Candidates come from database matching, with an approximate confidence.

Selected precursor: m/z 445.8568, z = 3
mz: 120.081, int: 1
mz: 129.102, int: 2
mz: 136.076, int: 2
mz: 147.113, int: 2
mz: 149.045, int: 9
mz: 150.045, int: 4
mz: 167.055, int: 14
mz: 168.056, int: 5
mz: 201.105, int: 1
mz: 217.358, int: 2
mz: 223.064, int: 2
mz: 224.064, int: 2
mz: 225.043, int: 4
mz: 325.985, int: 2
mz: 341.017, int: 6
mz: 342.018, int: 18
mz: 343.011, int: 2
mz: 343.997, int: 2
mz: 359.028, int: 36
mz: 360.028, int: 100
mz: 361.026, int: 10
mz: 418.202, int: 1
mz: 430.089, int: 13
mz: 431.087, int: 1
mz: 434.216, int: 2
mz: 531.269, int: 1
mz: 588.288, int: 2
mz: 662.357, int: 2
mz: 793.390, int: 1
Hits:
- GHM[+15.9949]NYEGPGMAR: high, 90%
Formula: C54H82N18O18S2 | Precursor error: -0.8 ppm | From protein: Serine/threonine-protein kinase WNK1 (Wnk1, P83741) | Residues: 2267-2278 | Species: Mus musculus | Measured neutral mass: 1334.549 Da
Assigned peaks: 434.216 -> y4+; 531.269 -> y5+; 588.288 -> y6+; 136.076 -> immonium Y

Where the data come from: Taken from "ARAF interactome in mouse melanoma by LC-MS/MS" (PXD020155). Species of origin: Mus musculus. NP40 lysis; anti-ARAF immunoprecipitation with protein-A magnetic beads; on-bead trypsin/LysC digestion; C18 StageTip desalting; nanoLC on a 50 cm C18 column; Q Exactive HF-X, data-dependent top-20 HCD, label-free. Sample details: strain: NRAS-mutated mouse melanoma cells; material: cultured melanoma cells; medium: HAM F-12 with 10% fetal bovine serum; extract: anti-ARAF immunoprecipitation, on-bead tryptic digest. For digestion, trypsin was used. Which instrument and fragmentation? Q Exactive HF-X and HCD.